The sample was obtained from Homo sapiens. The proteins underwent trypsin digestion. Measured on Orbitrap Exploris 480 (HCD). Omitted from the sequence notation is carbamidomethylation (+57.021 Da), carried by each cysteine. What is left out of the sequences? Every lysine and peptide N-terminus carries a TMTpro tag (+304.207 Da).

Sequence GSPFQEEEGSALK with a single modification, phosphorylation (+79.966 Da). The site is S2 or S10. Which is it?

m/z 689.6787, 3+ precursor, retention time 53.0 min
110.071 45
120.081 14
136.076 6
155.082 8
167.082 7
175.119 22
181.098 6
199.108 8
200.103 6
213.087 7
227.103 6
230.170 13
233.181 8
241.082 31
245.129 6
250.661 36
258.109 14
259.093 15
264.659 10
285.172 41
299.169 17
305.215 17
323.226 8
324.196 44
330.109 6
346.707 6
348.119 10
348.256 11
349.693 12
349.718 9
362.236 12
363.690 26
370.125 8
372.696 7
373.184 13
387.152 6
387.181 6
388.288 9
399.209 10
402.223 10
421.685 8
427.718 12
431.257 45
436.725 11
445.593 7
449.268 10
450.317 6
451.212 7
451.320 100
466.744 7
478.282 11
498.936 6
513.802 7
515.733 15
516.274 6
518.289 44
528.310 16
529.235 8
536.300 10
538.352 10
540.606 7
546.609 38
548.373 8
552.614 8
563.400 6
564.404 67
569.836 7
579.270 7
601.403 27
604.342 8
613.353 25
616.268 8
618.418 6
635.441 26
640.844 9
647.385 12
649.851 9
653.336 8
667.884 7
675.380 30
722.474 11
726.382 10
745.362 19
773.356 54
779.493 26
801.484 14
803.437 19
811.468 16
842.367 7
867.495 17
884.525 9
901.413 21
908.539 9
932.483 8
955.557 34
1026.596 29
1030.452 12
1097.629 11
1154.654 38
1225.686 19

A fit to b(4) at 773.356, y(5) at 779.493 and b(5) at 901.413 is obtained with S2 and not with S10. The modification resides on S2; written in full, GS(ph)PFQEEEGSALK.

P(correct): 99%
Assignments: 451.32 [y(1)], 564.40 [y(2)], 635.44 [y(3)], 722.47 [y(4)], 779.49 [y(5)], 908.54 [y(6)], 362.24 [b(1)], 529.24 [b(2)], 773.36 [b(4)], 901.41 [b(5)], 1030.45 [b(6)], 618.42 [y(3)-NH3], 431.26 [b(2)-H3PO4], 528.31 [b(3)-H3PO4], 675.38 [b(4)-H3PO4], 803.44 [b(5)-H3PO4], 932.48 [b(6)-H3PO4], 745.36 [a(4)], 387.15 [internal QEE], 120.08 [imm F], 305.22 [whole tag]